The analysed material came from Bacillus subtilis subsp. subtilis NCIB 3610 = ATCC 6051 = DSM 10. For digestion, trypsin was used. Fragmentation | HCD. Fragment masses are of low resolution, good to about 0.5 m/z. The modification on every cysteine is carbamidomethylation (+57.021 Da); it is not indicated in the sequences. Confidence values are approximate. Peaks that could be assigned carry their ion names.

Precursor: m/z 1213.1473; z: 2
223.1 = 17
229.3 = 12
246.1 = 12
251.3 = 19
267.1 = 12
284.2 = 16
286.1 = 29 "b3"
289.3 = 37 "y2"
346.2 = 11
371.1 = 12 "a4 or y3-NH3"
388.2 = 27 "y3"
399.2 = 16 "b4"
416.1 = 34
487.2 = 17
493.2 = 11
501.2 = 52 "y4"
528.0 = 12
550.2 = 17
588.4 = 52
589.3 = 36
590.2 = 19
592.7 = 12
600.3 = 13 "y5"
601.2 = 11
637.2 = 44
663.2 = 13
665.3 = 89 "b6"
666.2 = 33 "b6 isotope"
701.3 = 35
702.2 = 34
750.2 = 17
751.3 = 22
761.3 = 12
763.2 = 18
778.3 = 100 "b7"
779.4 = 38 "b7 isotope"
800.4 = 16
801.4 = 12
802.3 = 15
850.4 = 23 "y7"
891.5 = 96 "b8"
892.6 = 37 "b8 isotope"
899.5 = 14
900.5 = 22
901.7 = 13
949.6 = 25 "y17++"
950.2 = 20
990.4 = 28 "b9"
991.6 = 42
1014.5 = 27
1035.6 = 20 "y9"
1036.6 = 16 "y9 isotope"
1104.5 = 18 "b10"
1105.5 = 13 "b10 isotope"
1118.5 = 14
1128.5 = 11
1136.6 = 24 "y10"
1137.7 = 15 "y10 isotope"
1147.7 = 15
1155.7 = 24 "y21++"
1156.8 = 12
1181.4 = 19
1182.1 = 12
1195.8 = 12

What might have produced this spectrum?
DLGLEHLLVNNATGQSYVLVNR
P(correct): 99%

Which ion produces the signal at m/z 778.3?
m/z 778.3 is identified as b7, representing the first 7 residues (DLGLEHL), charge 1+.

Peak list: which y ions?
y2, y3, y4, y5, y7, y9, y10, y17 and y21.

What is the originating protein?
Coproporphyrinogen III oxidase (cgoX, P32397), residues 80 to 101.

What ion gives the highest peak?
You are looking at b7 at m/z 778.3, which corresponds to the first 7 residues (DLGLEHL), charge 1+.